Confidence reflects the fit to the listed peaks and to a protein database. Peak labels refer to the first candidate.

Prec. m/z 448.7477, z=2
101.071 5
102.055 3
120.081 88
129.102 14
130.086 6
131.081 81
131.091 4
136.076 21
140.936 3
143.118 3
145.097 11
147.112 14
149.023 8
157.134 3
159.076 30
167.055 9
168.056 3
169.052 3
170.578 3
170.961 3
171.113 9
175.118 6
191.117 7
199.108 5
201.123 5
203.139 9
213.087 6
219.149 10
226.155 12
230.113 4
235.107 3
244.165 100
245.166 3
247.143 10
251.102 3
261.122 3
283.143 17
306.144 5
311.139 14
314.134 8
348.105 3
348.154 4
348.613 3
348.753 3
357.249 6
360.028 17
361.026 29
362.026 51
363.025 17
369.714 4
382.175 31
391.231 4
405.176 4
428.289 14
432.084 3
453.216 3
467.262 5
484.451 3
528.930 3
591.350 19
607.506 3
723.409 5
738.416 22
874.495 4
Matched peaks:
- 147.112: y1
- 244.165: y2
- 357.249: y3
- 428.289: y4
- 591.350: y5
- 738.416: y6
- 369.714: y6^2
- 159.076: b2
- 306.144: b3
- 129.102: y1-18
- 130.086: y1-17
- 226.155: y2-18
- 131.081: a2
- 235.107: internal-YA
- 283.143: internal-FY-28
- 311.139: internal-FY
- 382.175: internal-AFY
- 453.216: internal-AFYA
- 120.081: Imm-F
- 136.076: Imm-Y
Matches:
- SAFYAIPK (prob. 99%)
Modified residues: none | Elemental formula: C44H65N9O11 | Calculated monoisotopic mass: 895.4804 Da | Precursor mass error: +0.5 ppm | Intensity explained: 62% | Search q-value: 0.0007 | Precursor neutral mass: 895.481 Da | Order not shown by the fragments: S1-A2

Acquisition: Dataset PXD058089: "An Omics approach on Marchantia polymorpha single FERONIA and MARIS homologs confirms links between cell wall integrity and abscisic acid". The material is from Marchantia polymorpha. Proteins were digested with trypsin. Recorded with HCD fragmentation (instrument: Q Exactive Plus).